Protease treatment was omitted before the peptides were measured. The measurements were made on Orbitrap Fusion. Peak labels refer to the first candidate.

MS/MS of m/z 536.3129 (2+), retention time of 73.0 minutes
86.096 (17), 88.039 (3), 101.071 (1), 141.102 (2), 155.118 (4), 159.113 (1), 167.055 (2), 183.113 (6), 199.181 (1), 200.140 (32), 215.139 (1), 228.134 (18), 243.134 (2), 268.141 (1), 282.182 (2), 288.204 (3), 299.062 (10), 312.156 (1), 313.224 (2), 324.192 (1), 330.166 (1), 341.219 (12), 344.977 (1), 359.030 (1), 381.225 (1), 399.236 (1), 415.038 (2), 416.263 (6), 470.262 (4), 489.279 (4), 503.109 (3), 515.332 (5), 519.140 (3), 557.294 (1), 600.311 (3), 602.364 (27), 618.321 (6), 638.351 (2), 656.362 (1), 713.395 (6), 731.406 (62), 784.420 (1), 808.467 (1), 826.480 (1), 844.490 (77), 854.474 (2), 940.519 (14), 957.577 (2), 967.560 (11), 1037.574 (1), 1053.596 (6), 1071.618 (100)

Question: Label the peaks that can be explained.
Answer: imm L/I (86.096), imm Q (101.071), a2 (200.140), internal-LE-CO (215.139), b2 (228.134), internal-LE (243.134), y2 (288.204), internal-LES-H2O (312.156), a3 (313.224), b3-NH3 (324.192), internal-LES (330.166), b3 (341.219), y3-NH3 (399.236), y3 (416.263), b4 (470.262), y4 (515.332), b5 (557.294), y5 (602.364), b6-H2O (638.351), b6 (656.362), y6-H2O (713.395), y6 (731.406), b7 (784.420), y7-H2O (826.480), y7 (844.490), b8 (940.519), y8 (957.577), prec (1071.618)

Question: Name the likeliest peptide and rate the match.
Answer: NLLESVQRL (0.99)

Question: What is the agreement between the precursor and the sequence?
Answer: The theoretical value, m/z 536.3115, yields a relative error of +2.6 ppm.